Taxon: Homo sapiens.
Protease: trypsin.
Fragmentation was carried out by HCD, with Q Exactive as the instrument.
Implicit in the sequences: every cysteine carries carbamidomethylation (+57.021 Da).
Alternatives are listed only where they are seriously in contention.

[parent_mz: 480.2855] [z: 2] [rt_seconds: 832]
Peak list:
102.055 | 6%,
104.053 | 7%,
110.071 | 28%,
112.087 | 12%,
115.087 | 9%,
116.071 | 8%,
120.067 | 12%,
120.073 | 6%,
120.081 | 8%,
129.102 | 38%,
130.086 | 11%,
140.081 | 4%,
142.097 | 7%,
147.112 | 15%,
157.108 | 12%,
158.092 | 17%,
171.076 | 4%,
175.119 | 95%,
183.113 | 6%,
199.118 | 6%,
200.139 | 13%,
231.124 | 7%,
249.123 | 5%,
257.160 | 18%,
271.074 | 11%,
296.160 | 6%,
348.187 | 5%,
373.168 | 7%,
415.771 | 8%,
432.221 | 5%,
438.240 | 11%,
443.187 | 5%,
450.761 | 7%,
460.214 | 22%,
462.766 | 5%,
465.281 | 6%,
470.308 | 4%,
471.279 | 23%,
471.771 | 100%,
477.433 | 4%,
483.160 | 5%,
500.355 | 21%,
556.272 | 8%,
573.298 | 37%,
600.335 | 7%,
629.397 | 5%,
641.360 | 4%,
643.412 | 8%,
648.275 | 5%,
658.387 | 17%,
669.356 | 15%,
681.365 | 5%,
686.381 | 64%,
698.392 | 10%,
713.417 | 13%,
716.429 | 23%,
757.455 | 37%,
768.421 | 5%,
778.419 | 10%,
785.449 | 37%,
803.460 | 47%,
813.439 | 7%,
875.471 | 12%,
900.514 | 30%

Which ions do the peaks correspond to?
- y1+, 175.119
- y4+, 500.355
- y5+, 629.397
- y6+, 716.429
- y7+, 803.460
- b4+, 460.214
- b5+, 573.298
- b6+, 686.381
- b7+, 785.449
- y1-H2O+, 157.108
- y1-NH3+, 158.092
- y2-NH3+, 257.160
- b4-NH3+, 443.187
- b5-NH3+, 556.272
- b6-NH3+, 669.356
- b7-NH3+, 768.421
- a4+, 432.221
- a6+, 658.387
- a7+, 757.455
- parent-H2O++, 471.279
- parent-NH3++, 471.771
- E immonium, 102.055
- R-NH3 immonium, 112.087

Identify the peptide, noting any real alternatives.
RSSELLVR (0.99)

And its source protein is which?
Kinesin light chain 4 (KLC4, Q9NSK0), residues 564 to 571.

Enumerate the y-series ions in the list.
y1, y4, y5, y6 and y7.

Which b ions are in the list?
b4, b5, b6 and b7.